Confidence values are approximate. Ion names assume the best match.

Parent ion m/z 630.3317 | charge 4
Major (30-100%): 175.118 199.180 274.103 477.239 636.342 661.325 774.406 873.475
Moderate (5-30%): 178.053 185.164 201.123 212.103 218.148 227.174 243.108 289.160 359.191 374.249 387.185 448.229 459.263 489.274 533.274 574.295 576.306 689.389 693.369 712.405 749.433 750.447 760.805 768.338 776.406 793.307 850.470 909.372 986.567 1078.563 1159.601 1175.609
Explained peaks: y1+ (175.12), y3+ (374.25), y4+ (489.27), y5+ (636.34), y6+ (749.43), y7+ (850.47), y9+ (1078.56), y10+ (1175.61), b2+ (227.17), a2+ (199.18)
Peptide: LIGDAAKNQVAM(+15.99)NPNNTIFDAKR at M+1 (85%)
Mods: oxidation on M12
Formula: C107H177N33O35S
Explained intensity: 33%
Backbone bonds with an ion: 9 of 22
Neutral mass: 2517.298 Da (M+1 peak)

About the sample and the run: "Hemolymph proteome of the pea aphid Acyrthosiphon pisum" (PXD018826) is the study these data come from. The sample comes from Acyrthosiphon pisum. Recorded for this sample: strain: LL01; material: hemolymph; extract: hemolymph supernatant, 2D gel spot, trypsin digest; fraction: 2D gel spot 7. Protein cleavage by trypsin. For these measurements the instrument was Q Exactive.